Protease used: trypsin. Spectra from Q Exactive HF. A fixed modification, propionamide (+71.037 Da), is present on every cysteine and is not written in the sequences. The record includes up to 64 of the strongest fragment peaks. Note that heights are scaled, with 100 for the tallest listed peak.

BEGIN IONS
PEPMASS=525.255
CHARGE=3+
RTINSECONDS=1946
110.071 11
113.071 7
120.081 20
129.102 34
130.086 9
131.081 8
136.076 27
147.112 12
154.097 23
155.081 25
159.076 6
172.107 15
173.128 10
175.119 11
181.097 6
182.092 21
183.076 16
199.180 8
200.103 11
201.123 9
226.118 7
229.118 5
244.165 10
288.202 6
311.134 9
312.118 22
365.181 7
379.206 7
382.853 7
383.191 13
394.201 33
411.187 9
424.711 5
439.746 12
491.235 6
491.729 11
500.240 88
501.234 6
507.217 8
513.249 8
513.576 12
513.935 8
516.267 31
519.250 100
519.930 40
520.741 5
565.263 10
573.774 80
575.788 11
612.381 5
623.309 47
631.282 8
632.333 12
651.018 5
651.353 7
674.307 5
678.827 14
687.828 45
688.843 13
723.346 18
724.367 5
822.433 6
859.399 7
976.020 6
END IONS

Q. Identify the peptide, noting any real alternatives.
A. QAEVFPDRDHFGR
Chance of being right: 99%
Next best: none in contention

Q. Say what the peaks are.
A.
mz,ion
175.12,y1
379.21,y3
516.27,y4
394.20,y6 2+
500.24,y8 2+
573.77,y9 2+
623.31,y10 2+
687.83,y11 2+
723.35,y12 2+
200.10,b2
491.24,y8-H2O 2+
491.73,y8-NH3 2+
565.26,y9-NH3 2+
678.83,y11-H2O 2+
182.09,b2-H2O
183.08,b2-NH3
311.13,b3-H2O
312.12,b3-NH3
411.19,b4-NH3
520.74,b9-H2O 2+
172.11,a2
519.25,precursor-H2O 3+
201.12,internal-EV-CO
229.12,internal-EV
110.07,imm(H)
120.08,imm(F)

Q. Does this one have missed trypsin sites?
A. No cut occurred after R8, so the count is 1.